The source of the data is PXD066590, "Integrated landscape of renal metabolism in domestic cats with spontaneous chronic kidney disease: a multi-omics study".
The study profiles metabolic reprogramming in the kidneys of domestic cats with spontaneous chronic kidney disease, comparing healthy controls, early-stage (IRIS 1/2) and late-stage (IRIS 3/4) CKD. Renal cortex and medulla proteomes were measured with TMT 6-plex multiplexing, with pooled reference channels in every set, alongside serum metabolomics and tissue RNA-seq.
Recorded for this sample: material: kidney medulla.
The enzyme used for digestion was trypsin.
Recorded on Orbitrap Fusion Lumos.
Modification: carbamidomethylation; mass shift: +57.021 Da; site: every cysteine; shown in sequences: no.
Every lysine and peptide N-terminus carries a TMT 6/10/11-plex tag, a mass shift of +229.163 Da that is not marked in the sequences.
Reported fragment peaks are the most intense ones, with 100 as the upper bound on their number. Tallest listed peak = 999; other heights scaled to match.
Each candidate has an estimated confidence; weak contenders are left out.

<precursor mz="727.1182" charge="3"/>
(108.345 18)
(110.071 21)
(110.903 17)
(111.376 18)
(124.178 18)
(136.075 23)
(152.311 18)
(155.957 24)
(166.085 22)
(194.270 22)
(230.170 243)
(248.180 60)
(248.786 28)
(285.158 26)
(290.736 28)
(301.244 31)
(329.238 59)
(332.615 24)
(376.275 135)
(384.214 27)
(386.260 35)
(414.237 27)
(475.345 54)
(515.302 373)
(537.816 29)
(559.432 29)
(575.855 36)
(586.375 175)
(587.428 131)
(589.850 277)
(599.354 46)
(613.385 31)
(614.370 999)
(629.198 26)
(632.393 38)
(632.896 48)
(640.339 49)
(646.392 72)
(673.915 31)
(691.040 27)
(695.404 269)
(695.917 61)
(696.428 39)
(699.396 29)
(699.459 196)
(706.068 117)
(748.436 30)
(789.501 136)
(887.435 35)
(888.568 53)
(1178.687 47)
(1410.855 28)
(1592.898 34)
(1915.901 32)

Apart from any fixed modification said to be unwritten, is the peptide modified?
No, none to report.

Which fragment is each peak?
  376.28 y1
  475.35 y2
  789.50 y5
  888.57 y6
  748.44 y12++
  1592.90 y13
  587.43 b1
  1178.69 b7
  589.85 b7++
  646.39 b8++
  695.92 b9++
  559.43 a1
  414.24 int NIVS
  230.17 tag ion

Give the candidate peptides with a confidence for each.
- KPPPEGNIVSQVVK (near certain)

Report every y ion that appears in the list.
y1, y2, y5, y6, y12 and y13.